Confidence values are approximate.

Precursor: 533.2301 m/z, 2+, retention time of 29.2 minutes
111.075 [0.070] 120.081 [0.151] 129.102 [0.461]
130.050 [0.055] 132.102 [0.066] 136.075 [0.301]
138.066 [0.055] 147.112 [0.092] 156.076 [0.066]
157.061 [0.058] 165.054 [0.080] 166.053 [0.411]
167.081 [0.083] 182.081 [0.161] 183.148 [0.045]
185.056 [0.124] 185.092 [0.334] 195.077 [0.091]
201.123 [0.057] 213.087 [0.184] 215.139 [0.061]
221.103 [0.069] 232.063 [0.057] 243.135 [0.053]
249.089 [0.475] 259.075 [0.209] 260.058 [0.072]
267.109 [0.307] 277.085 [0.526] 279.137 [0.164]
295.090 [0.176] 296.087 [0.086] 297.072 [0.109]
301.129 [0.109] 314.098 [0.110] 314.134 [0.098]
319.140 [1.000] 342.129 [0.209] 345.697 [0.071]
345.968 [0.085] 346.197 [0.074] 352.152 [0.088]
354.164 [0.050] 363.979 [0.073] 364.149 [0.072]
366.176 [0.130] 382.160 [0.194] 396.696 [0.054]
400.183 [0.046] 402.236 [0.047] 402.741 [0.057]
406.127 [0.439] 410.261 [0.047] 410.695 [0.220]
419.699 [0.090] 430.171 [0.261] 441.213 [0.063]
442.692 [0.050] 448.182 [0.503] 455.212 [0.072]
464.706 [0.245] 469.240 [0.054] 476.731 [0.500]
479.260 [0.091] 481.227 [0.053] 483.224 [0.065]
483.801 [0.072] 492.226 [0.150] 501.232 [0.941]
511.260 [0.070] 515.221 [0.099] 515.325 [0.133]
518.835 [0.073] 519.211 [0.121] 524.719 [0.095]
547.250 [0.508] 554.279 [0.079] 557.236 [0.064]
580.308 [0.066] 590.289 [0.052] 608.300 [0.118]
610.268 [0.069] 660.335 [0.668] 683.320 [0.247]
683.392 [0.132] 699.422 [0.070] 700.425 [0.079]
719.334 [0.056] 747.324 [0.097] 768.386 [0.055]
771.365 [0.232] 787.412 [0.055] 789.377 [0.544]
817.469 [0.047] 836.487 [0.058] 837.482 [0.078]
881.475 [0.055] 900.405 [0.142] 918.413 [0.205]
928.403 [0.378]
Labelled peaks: 319.140 is y2, 501.232 is precursor-64(2+), 660.335 is y5, 789.377 is y6, 277.085 is b2, 547.250 is y4, 448.182 is y3, 249.089 is a2, 406.127 is b3, 136.075 is Y immonium, 430.171 is y3-18, 683.320 is b6-64, 771.365 is y6-18, 259.075 is b2-18, 342.129 is b3-64, 918.413 is y7, 213.087 is b2-64, 182.081 is y1, 900.405 is y7-18, 366.176 is VEH internal, 519.211 is b4, 301.129 is y2-18, 747.324 is b6, 524.719 is precursor-17(2+), 479.260 is LVEH internal, 554.279 is b5-64, 455.212 is b4-64, 442.692 is b7(2+)
Potential peptides:
1. M(ox)EELVEHY, probability 0.99
Elemental formula: C46H68N10O17S; Monoisotopic mass: 1064.4485 Da; Error: -2.6 ppm; Source protein: SH2/SH3 adapter protein NCK1 (NCK1, P16333); Residues: 349-356; Residues whose order the peaks leave open: none

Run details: This sample is of Homo sapiens origin. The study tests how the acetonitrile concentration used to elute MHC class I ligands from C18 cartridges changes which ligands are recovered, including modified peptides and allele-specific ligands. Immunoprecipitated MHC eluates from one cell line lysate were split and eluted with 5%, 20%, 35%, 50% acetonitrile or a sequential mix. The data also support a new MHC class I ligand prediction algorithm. W6/32 immunoprecipitation of MHC class I from CHAPS lysates, TFA elution, split onto C18 Sep-Pak with 5/20/35/50% ACN or sequential elution, C18 desalting; nanoLC (EASY-nLC 1200, C18-AQ, 44 min) on Orbitrap Exploris 480 / Q Exactive, DDA. Conditions of this sample: strain: LP-1; material: cell line MHC class I immunopeptides; extract: sequential acetonitrile elution (mix). The peptides went into the measurement without being digested by a protease. Note that fragmentation was by HCD.